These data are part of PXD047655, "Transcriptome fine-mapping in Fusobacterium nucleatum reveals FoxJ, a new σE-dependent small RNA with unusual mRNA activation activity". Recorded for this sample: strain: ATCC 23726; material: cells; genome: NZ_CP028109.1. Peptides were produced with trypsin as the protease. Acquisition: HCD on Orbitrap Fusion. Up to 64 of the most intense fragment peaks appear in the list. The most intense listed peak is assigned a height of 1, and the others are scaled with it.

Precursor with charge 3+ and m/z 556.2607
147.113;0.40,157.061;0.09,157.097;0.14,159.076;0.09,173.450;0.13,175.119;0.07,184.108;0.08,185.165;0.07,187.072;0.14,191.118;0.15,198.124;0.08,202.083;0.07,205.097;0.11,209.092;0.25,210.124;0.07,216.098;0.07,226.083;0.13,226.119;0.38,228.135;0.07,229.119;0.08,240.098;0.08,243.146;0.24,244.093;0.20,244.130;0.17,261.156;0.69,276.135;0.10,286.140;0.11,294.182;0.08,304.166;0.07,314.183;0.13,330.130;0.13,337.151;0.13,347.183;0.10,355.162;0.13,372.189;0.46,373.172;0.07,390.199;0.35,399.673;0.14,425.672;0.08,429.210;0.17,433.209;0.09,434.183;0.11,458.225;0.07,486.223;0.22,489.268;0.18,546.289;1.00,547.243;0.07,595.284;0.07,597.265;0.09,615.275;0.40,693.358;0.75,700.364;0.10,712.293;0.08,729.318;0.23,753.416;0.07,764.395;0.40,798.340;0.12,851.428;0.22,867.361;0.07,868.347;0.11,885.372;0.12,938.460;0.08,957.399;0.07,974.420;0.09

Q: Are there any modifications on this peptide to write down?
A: No modification to report.

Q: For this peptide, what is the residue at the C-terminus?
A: Lysine, symbol K.

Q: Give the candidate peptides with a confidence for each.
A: {"NKADGENSSAFGVENK": 0.99}

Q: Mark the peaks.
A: y1 at 147.113 | y2 at 261.156 | y3 at 390.199 | y4 at 489.268 | y5 at 546.289 | y6 at 693.358 | y6 2+ at 347.183 | y7 at 764.395 | y8 at 851.428 | y9 at 938.460 | b2 at 243.146 | b3 at 314.183 | b4 at 429.210 | b6 at 615.275 | b7 at 729.318 | b10 at 974.420 | y2-NH3 at 244.130 | y3-H2O at 372.189 | y3-NH3 at 373.172 | b2-NH3 at 226.119 | b6-H2O at 597.265 | b7-NH3 at 712.293 | b8-H2O at 798.340 | b8-H2O 2+ at 399.673 | b9-H2O at 885.372 | b10-NH3 at 957.399 | GV internal at 157.097 | SA internal at 159.076 | AD internal at 187.072 | NS internal at 202.083 | FG internal at 205.097 | EN-CO internal at 216.098 | EN-H2O internal at 226.083 | VE internal at 229.119 | EN internal at 244.093 | AFG internal at 276.135 | GVE internal at 286.140 | FGV internal at 304.166 | FGVE internal at 433.209

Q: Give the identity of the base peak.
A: m/z 546.289 corresponds to y5, i.e. the last 5 residues (GVENK), charge 1+.